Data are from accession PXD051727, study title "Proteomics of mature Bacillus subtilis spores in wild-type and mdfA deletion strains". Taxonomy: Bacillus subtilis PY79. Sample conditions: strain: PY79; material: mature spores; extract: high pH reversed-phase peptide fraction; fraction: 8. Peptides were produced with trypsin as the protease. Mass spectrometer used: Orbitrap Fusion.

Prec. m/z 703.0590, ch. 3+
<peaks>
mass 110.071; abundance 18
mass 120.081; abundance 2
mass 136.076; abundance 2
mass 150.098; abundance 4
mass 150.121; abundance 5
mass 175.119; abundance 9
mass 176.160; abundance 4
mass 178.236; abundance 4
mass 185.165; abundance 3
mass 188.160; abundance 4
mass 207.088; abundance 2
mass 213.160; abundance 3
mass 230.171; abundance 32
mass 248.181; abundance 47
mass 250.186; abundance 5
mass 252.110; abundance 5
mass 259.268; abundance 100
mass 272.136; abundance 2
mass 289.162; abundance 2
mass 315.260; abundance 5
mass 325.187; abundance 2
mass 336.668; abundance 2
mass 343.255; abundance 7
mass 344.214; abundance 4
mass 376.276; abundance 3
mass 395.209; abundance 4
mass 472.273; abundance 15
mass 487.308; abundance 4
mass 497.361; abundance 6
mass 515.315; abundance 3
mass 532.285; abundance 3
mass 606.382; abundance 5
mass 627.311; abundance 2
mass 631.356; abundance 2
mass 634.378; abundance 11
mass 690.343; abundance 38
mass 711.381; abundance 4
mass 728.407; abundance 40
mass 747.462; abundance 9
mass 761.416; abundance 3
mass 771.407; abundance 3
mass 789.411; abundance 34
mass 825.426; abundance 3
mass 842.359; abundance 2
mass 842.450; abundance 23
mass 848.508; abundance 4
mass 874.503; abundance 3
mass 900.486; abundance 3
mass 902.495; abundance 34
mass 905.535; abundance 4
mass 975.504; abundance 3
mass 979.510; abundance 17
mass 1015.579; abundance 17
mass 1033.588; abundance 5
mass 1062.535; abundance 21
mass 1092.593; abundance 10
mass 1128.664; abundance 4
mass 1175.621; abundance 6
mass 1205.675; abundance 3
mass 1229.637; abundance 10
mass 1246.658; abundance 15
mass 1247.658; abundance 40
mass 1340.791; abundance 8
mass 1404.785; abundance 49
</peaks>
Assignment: [TMT6plex]-NQW[Dioxidation]VIIIHNPVQTQR
Posterior probability: 0.90
PTMs: a TMT 6/10/11-plex tag on the N-terminus and dioxidation on W3 | Monoisotopic mass: 2106.1537 Da | Precursor mass error: +0.7 ppm | Explained intensity: 43% | Bonds covered: 12 of 14 | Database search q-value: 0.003 | Species: Bacillus subtilis | Neutral mass: 2106.155 Da
What each peak is:
110.07,imm(H)
175.12,y1
230.17,whole tag
325.19,internal PVQ
344.21,b1
472.27,b2
532.29,y4
631.36,y5
690.34,b3
711.38,y6-NH3
728.41,y6
761.42,a4
771.41,b4-H2O
789.41,b4
825.43,y7-NH3
842.45,y7
874.50,a5
902.50,b5
979.51,y8
1015.58,b6
1092.59,y9
1128.66,b7
1205.68,y10